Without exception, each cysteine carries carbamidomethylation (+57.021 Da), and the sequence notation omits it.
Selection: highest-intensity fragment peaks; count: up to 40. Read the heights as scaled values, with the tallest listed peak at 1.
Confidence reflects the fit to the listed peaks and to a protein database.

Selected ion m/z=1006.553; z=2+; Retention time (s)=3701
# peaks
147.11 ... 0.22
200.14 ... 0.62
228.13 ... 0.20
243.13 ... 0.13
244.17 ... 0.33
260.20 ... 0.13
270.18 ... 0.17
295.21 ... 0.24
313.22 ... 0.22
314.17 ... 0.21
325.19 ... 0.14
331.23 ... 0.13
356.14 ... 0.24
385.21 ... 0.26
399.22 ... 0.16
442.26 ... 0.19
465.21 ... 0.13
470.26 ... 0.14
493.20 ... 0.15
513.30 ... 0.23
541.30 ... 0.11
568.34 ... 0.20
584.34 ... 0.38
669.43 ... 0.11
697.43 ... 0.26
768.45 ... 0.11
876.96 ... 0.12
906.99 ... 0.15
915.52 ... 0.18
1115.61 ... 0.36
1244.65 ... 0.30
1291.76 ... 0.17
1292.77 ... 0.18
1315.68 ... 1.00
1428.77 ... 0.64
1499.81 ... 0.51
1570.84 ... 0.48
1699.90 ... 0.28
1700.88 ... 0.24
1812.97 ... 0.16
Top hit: AKLEAAIAEAEERGELALK - 0.99
Formula: C87H150N24O30; Matched intensity: 74%; Bond coverage: 12 of 18; Organism: Homo sapiens
Fragment assignments:
m/z 147.11: y1 +K
m/z 260.20: y2 +L
m/z 331.23: y3 +A
m/z 915.52: y8
m/z 1115.61: y10 +AE
m/z 1244.65: y11 +E
m/z 1315.68: y12 +A
m/z 1428.77: y13 +I
m/z 1499.81: y14 +A
m/z 1570.84: y15 +A
m/z 1699.90: y16 +E
m/z 1812.97: y17 +L
m/z 906.99: y17^2
m/z 200.14: b2 +AK
m/z 313.22: b3 +L
m/z 442.26: b4 +E
m/z 513.30: b5 +A
m/z 584.34: b6 +A
m/z 697.43: b7 +I
m/z 876.96: b17^2
m/z 295.21: b3-18
m/z 669.43: a7
m/z 243.13: int. LE
m/z 314.17: int. LEA
m/z 385.21: int. LEAA

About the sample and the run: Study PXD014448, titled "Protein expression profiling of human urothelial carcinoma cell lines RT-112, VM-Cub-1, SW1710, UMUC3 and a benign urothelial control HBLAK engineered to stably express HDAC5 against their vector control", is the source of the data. The sample material stems from Homo sapiens. Sample conditions: strain: RT-112; material: cultured cells; genotype: HDAC5 overexpression (lentiviral); health: urothelial carcinoma; medium: DMEM GlutaMAX with 10% fetal calf serum. The digest was prepared with trypsin. How were the spectra acquired? On Q Exactive, using HCD.